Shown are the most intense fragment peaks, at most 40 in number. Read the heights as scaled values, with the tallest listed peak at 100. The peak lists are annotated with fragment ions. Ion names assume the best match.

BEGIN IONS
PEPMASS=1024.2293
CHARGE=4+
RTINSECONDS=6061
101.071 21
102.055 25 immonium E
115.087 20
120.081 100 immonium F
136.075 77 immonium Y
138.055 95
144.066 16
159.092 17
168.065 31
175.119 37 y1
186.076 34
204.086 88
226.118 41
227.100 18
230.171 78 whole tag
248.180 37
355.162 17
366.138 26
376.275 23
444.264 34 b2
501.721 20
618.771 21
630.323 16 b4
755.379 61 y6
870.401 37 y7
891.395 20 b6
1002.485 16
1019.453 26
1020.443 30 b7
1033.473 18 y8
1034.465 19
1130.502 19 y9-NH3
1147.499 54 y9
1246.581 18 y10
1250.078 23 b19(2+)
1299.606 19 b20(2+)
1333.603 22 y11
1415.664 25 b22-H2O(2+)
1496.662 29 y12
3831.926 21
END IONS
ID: [TMT6plex]-VN[Deamidated]GEC[Carbamidomethyl]TEFSAVADK[TMT6plex]TEEDGVYSVNYDGYNVFR, probability 90%
PTMs: a TMT 6/10/11-plex tag on the N-terminus, deamidation on N2, carbamidomethylation on C5 and a TMT 6/10/11-plex tag on K14; Matched intensity: 55%; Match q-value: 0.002; Taxon: Equus caballus

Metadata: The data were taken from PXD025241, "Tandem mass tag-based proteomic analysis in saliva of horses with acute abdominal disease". Source species: Equus caballus. Experimental condition: material: saliva; mixed conditions: acute abdominal disease and healthy horses with pooled internal standard. Proteolysis: trypsin. Data acquired on Q Exactive Plus.